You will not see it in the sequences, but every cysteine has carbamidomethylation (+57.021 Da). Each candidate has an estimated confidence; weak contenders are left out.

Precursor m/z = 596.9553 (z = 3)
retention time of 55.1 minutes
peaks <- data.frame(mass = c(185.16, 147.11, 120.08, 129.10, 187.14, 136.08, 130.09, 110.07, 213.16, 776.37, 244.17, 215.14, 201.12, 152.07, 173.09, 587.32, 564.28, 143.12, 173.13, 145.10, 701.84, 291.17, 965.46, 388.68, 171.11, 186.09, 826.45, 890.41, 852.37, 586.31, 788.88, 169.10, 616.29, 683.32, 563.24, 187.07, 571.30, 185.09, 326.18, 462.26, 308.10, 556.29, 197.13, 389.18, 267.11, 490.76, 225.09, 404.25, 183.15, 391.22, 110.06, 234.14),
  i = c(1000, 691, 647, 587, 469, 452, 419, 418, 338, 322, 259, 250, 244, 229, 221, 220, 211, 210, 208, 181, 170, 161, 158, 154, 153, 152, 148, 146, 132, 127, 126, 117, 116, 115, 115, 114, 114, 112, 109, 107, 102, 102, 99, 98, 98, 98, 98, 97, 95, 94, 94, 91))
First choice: TLGQWIAENPDCLGSK [almost certain, 99%]
Elemental formula: C77H121N21O26S | Mass error: -4.0 ppm | Intensity explained: 35% | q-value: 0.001 | Protein: Mannose-6-phosphate isomerase (Mpi, Q924M7) | Organism: Mus musculus | Precursor neutral mass: 1787.844 Da
Fragment ions: 129.10: y1-H2O, 130.09: y1-NH3, 147.11: y1, 187.14: a2, 197.13: b2-H2O, 215.14: b2, 234.14: y2, 244.17: a3, 291.17: y3, 388.68: y7++, 404.25: y4, 564.28: y5, 776.37: y7, 890.41: y8

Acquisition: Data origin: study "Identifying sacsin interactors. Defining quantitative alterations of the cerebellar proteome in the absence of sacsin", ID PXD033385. Species listed for the study: Homo sapiens and Mus musculus. Conditions of this sample: strain: C57BL/6; material: cerebellum; genotype: wild type; extract: whole tissue lysate (8 M urea); method: Orbitrap Exploris 480. For digestion, trypsin was used. The experiment used HCD for fragmentation.